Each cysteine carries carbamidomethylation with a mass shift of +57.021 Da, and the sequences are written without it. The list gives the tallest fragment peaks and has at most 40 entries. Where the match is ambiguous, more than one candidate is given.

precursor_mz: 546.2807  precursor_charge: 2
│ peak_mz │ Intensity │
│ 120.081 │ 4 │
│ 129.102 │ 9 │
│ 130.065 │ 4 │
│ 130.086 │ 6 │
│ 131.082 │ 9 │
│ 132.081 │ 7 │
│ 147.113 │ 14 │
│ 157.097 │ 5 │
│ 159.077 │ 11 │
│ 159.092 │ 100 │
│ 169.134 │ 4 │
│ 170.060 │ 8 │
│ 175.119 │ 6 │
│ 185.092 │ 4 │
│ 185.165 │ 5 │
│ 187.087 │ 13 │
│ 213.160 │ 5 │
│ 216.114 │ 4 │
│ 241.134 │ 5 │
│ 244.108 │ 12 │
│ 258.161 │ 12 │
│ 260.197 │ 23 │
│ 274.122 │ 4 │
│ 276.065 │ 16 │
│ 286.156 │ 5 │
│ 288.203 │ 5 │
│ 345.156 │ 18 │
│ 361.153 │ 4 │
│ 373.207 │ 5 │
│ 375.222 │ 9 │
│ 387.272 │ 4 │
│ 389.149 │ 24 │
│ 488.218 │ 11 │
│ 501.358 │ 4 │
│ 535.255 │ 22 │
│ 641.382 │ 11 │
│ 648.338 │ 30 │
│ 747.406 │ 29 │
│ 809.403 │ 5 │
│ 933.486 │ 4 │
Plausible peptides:
1. TGWVICDIK [0.99]
Calculated monoisotopic mass: 1090.5481 Da
Error: -1.2 ppm
Taxon: Spodoptera frugiperda
Precursor neutral mass: 1090.547 Da
Order not shown by the fragments: T1-G2
Fragment annotation:
mz,ion
159.092,W immonium
648.338,y(5)
747.406,y(6)
389.149,internal ICD
260.197,y(2)
535.255,y(4)
345.156,b(3)
276.065,internal CD
147.113,y(1)
244.108,internal GW
258.161,internal WV-CO
488.218,internal VICD
159.077,b(2)
129.102,y(1)-H2O
375.222,y(3)
131.082,a(2)
130.086,y(1)-NH3
185.165,internal VI-CO
286.156,internal WV
213.160,internal VI
274.122,internal IC
216.114,internal GW-CO
933.486,y(7)

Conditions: Organisms in this study: Spodoptera frugiperda and Trichoplusia ni. Sample details: strain: Sf21; material: cells; extract: tryptic peptides, high pH reversed-phase prefractionated; method: MaxQuant Andromeda peak list, HCD FTMS. Cleaved with trypsin. The software merged each recognised isotope cluster into one peak at charge 1.